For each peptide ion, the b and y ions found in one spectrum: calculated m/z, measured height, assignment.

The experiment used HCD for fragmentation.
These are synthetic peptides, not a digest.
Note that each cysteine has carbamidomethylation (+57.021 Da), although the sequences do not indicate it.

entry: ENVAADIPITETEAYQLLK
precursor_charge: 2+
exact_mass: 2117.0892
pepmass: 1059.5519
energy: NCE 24
mz: [244.093, 260.197, 343.161, 373.281, 414.198, 485.235, 501.340, 600.262, 664.403, 703.382, 713.346, 759.924, 864.483, 965.530, 1094.573, 1195.620, 1308.705, 1405.757, 1518.841, 1633.868, 1704.905, 1775.943]
ab: [7, 2, 10, 1, 8, 6, 2, 24, 2, 2, 28, 2, 1, 4, 3, 7, 3, 100, 6, 7, 6, 3]
assignment: ["b2", "y2", "b3", "y3", "b4", "b5", "y4", "b6", "y5", "y12(2+)", "b7", "y13(2+)", "y7", "y8", "y9", "y10", "y11", "y12", "y13", "y14", "y15", "y16"]

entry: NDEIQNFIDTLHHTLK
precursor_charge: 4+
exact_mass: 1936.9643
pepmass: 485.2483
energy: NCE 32
mz: [147.113, 230.077, 260.197, 318.185, 359.120, 361.245, 374.727, 425.251, 472.204, 482.764, 498.303, 539.306, 600.262, 612.840, 635.362, 669.862, 714.305, 748.446, 849.494, 861.374, 964.521, 1077.605]
ab: [25, 49, 11, 11, 76, 12, 10, 27, 29, 100, 28, 48, 7, 12, 28, 9, 11, 10, 11, 3, 22, 7]
assignment: ["y1", "b2", "y2", "y5(2+)", "b3", "y3", "y6(2+)", "y7(2+)", "b4", "y8(2+)", "y4", "y9(2+)", "b5", "y10(2+)", "y5", "y11(2+)", "b6", "y6", "y7", "b7", "y8", "y9"]

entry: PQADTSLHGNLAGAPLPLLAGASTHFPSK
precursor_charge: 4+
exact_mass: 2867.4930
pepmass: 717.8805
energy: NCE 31
mz: [147.113, 226.119, 331.198, 412.183, 466.235, 478.266, 501.754, 511.239, 558.296, 567.781, 603.299, 615.325, 631.810, 663.364, 667.328, 715.855, 772.397, 803.405, 820.923, 874.442, 877.465, 931.463, 1002.500, 1115.584, 1228.668, 1325.721, 1333.650]
ab: [15, 21, 15, 6, 6, 6, 4, 13, 12, 15, 13, 6, 30, 25, 100, 22, 84, 13, 6, 10, 15, 46, 48, 27, 10, 22, 18]
assignment: ["y1", "b2", "y3", "b4", "y9(2+)", "y4", "y10(2+)", "b10(2+)", "y11(2+)", "b11(2+)", "b12(2+)", "y5", "b13(2+)", "y13(2+)", "b14(2+)", "b15(2+)", "b16(2+)", "y7", "b17(2+)", "y8", "b18(2+)", "y9", "y10", "y11", "y12", "y13", "b14"]

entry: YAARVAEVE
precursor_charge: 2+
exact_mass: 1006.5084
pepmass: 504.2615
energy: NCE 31
mz: [148.060, 235.108, 247.129, 316.679, 381.201, 430.735, 462.246, 561.314, 632.352, 702.378, 761.394, 773.415, 844.452, 860.462]
ab: [55, 8, 19, 2, 11, 1, 3, 2, 12, 1, 100, 18, 11, 30]
assignment: ["y1", "b2", "y2", "b6(2+)", "b7(2+)", "b8(2+)", "b4", "b5", "b6", "y6", "b7", "y7", "y8", "b8"]

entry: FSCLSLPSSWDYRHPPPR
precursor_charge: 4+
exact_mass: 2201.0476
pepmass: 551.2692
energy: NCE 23
mz: [175.119, 233.642, 235.108, 308.172, 395.138, 437.551, 461.754, 466.277, 498.913, 508.222, 536.607, 565.618, 595.254, 603.313, 612.307, 655.823, 656.656, 685.667, 699.339, 708.339, 747.865, 804.408, 805.391, 847.924, 868.896, 904.466]
ab: [4, 12, 29, 4, 12, 4, 12, 6, 90, 8, 24, 43, 8, 41, 8, 8, 73, 45, 18, 8, 100, 8, 4, 25, 4, 6]
assignment: ["y1", "y4(2+)", "b2", "y7(3+)", "b3", "y10(3+)", "y7(2+)", "y4", "y12(3+)", "b4", "y13(3+)", "y14(3+)", "b5", "y15(3+)", "y9(2+)", "y10(2+)", "y16(3+)", "y17(3+)", "y11(2+)", "b6", "y12(2+)", "y13(2+)", "b7", "y14(2+)", "b14(2+)", "y15(2+)"]

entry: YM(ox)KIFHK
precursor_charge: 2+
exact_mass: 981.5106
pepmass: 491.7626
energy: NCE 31
mz: [147.113, 284.172, 311.106, 336.713, 410.231, 418.710, 431.240, 439.201, 544.324, 552.285, 672.419, 699.353, 819.455, 836.412]
ab: [47, 41, 33, 7, 27, 8, 40, 6, 47, 11, 100, 8, 16, 10]
assignment: ["y1", "y2", "b2", "y5(2+)", "y6(2+)", "b6(2+)", "y3", "b3", "y4", "b4", "y5", "b5", "y6", "b6"]

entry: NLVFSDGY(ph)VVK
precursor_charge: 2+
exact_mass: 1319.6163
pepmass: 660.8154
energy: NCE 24
mz: [147.113, 228.134, 327.203, 345.250, 474.271, 497.718, 547.252, 603.794, 645.301, 760.328, 847.360, 994.428, 1093.497]
ab: [4, 47, 53, 1, 5, 3, 9, 2, 6, 7, 32, 100, 50]
assignment: ["y1", "b2", "b3", "y3", "b4", "y8(2+)", "y9(2+)", "y10(2+)", "y5", "y6", "y7", "y8", "y9"]

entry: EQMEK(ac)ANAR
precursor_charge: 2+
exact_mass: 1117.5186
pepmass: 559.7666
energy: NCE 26
mz: [175.119, 246.156, 258.108, 301.174, 360.199, 365.696, 389.149, 431.236, 495.245, 518.192, 601.342, 688.297, 730.384, 861.425]
ab: [8, 15, 31, 4, 37, 8, 5, 100, 3, 2, 69, 1, 62, 86]
assignment: ["y1", "y2", "b2", "y5(2+)", "y3", "y6(2+)", "b3", "y4", "y8(2+)", "b4", "y5", "b5", "y6", "y7"]

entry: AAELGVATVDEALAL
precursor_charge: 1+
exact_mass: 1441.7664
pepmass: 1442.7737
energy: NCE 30
mz: [143.081, 272.124, 385.208, 442.230, 541.298, 612.335, 713.383, 812.451, 927.478, 1056.521, 1127.558, 1240.642]
ab: [9, 29, 23, 52, 100, 62, 41, 13, 22, 19, 17, 4]
assignment: ["b2", "b3", "b4", "b5", "b6", "b7", "b8", "b9", "b10", "b11", "b12", "b13"]

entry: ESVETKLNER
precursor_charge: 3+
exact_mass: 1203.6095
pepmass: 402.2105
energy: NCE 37
mz: [175.119, 217.082, 304.162, 330.195, 380.719, 418.204, 445.241, 494.775, 531.289, 659.383, 760.431, 889.474]
ab: [32, 2, 14, 18, 14, 60, 3, 1, 100, 20, 14, 7]
assignment: ["y1", "b2", "y2", "y5(2+)", "y6(2+)", "y3", "y7(2+)", "y8(2+)", "y4", "y5", "y6", "y7"]